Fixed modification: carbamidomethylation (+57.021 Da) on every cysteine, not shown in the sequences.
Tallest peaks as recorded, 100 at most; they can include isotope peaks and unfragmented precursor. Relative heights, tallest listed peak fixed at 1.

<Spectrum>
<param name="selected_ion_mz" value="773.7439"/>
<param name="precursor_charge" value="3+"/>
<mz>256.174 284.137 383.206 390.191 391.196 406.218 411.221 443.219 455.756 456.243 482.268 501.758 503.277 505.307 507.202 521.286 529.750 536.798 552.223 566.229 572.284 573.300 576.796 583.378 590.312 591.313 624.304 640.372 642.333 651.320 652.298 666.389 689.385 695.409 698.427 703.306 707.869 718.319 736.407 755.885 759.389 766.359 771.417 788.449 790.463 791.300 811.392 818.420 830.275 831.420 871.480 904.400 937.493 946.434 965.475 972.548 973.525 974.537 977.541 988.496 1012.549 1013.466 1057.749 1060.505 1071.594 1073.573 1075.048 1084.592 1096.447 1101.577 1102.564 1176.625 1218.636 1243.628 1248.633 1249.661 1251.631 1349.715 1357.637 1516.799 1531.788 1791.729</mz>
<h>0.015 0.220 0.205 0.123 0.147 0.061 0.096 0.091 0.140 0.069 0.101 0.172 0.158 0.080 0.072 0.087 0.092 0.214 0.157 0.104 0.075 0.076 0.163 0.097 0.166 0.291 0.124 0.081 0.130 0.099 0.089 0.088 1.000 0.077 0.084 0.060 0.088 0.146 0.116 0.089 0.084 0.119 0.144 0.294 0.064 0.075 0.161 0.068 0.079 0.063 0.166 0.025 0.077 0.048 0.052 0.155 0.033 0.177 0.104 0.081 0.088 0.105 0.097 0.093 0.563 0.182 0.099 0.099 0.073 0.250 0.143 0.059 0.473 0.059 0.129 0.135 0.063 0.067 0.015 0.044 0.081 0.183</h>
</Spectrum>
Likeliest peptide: LKENLVSSTEFPWVVSIQDK
Reliability: 99%
Chemical formula: C106H167N25O33
Explained intensity: 40%
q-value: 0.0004
Source protein: Inactive serine protease 54 (Prss54, Q7M756)
Position in protein: 33-52
Observed mass: 2318.210 Da
Stretches of unproven order: L1-S8, Q18-K20
What each peak is: y3 at 390.191 | y4 at 503.277 | y5 at 590.312 | y6 at 689.385 | y7 at 788.449 | y8 at 974.537 | y9 at 1071.594 | y10 at 1218.636 | b8 at 871.480 | b9 at 972.548 | b10 at 1101.577 | b11 at 1248.633 | b13 at 1531.788 | y7-17 at 771.417 | y13-18^2 at 759.389 | internal-PWV at 383.206 | internal-ENLV at 456.243

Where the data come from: The sample comes from Mus musculus. Experimental condition: material: sperm from caudal epididymis; time: 8 weeks old; multiplexed genotypes: Tmem232 knockout and wild type. Enzyme used for proteolysis: trypsin. The instrument used was timsTOF Pro. Multiply charged fragments may be listed at their singly charged m/z, since the data were charge-deconvoluted.